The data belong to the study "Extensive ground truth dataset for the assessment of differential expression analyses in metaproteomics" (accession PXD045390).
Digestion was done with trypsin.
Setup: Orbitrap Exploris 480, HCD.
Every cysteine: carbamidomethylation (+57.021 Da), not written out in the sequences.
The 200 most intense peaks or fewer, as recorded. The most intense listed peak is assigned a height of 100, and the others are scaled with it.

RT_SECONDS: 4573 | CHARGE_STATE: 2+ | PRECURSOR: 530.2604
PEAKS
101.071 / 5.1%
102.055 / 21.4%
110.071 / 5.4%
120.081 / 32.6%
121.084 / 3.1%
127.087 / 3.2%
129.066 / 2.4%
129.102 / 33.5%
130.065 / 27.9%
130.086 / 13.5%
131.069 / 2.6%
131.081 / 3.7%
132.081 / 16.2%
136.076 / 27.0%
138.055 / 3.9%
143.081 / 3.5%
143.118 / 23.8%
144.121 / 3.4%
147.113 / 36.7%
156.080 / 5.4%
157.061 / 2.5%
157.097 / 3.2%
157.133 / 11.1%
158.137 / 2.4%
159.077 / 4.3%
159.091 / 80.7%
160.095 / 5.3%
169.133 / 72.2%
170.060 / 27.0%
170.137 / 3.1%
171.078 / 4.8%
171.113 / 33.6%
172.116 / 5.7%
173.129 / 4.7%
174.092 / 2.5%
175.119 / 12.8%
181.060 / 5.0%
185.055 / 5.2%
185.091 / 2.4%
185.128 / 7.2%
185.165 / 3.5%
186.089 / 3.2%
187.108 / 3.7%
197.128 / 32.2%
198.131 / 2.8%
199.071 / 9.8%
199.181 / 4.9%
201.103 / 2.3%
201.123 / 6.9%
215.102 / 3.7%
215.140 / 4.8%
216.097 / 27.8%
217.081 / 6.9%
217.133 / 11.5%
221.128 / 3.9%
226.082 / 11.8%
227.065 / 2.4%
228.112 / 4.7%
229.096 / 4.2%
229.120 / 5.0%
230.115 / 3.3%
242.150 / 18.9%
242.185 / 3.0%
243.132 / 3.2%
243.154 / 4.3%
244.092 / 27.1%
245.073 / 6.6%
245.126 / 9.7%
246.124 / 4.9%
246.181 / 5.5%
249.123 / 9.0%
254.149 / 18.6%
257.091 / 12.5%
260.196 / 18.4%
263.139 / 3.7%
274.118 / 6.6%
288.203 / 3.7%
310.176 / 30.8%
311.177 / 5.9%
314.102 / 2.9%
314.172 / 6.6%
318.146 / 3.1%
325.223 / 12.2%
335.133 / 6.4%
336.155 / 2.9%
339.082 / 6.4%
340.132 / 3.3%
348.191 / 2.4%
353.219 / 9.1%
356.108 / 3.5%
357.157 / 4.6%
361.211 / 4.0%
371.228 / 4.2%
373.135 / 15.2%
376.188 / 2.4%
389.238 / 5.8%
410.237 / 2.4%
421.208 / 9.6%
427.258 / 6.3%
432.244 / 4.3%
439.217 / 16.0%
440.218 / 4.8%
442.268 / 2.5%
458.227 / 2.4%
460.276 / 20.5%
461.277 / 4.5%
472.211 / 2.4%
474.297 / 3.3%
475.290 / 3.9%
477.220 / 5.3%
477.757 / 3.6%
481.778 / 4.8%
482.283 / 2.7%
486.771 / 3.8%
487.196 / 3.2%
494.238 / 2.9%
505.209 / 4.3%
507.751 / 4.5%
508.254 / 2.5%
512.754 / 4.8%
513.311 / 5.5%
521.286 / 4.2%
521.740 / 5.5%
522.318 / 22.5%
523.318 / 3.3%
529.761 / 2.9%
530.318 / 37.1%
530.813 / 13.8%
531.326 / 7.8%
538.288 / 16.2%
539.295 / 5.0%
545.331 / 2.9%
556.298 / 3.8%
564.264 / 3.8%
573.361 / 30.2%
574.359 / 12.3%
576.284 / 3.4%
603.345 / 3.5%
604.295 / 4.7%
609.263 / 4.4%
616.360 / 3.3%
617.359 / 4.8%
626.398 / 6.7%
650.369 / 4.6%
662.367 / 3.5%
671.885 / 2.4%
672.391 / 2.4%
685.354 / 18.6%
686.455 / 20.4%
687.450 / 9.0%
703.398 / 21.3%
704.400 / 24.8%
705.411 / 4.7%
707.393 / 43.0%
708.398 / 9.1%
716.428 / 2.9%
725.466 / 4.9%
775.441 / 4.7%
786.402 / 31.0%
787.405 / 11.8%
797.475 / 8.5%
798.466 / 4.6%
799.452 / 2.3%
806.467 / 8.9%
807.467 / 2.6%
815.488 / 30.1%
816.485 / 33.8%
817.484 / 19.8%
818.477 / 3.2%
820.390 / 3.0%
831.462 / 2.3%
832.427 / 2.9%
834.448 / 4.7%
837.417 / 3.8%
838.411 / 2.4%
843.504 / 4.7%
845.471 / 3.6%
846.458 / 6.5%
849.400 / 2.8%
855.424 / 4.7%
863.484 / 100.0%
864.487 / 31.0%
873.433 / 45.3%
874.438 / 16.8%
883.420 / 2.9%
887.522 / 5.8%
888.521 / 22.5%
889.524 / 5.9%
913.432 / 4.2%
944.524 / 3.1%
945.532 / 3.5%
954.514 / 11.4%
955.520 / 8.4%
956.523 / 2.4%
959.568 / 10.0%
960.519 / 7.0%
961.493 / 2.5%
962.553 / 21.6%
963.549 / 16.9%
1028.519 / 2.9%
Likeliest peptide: WSTFVEYK (prob. 99%)
Molecular formula: C52H70N10O14; Calculated monoisotopic mass: 1058.5073 Da; Precursor mass error: -1.0 ppm; Explained intensity: 24%; Backbone bonds with an ion: 7 of 7; Residues the ladder does not order: none
Fragment ions:
ion	m/z
Imm-E	102.06
Imm-F	120.08
Imm-F 13C	121.08
y1-H2O	129.10
y1-NH3	130.09
Imm-Y	136.08
y1	147.11
Imm-W	159.09
Imm-W 13C	160.10
a2	246.12
b2	274.12
y2	310.18
y2 13C	311.18
int(STF-H2O)	318.15
int(STF)	336.16
int(TFV)	348.19
b3-H2O	357.16
int(FVE)	376.19
y3-H2O	421.21
y3	439.22
y3 13C	440.22
y4	538.29
y4 13C	539.30
y5	685.35
y6	786.40
y6 13C	787.41
y7-H2O	855.42
y7	873.43
y7 13C	874.44
Further peaks fit a co-eluting peptide: VAALSAAIDVK/2 at m/z 529.32, with b2 171.11, b3 242.15, y2 246.18, b5 442.27, y5 545.33, y7 703.40, y8 816.49, y9 887.52